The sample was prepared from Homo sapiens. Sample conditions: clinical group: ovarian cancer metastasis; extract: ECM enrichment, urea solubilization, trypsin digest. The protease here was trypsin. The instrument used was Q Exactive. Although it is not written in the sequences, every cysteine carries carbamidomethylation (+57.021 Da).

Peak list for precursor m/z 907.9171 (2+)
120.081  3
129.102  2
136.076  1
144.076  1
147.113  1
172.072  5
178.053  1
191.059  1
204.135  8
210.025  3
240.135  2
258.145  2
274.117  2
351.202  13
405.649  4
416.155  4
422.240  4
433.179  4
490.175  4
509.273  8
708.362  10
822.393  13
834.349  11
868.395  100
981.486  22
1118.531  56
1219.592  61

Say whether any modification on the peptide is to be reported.
Yes, it has carbamylation on the N-terminus.

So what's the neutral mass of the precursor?
Using (m/z − 1.00728) × 2, the mass is 1813.820 Da.

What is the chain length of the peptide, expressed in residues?
16 residues in total.

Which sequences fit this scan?
[Carbamyl]-QFNYTHICAGASAFGK, probability 85%

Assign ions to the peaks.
{"y1": 147.113, "y2": 204.135, "y3": 351.202, "y4": 422.240, "y5": 509.273, "y8": 708.362, "y9": 868.395, "y10": 981.486, "y11": 1118.531, "y12": 1219.592, "y15²⁺": 822.393, "b1": 172.072, "b3": 433.179, "b6": 834.349, "y1-H2O": 129.102, "b3-NH3": 416.155, "a1": 144.076, "immonium F": 120.081, "immonium Y": 136.076}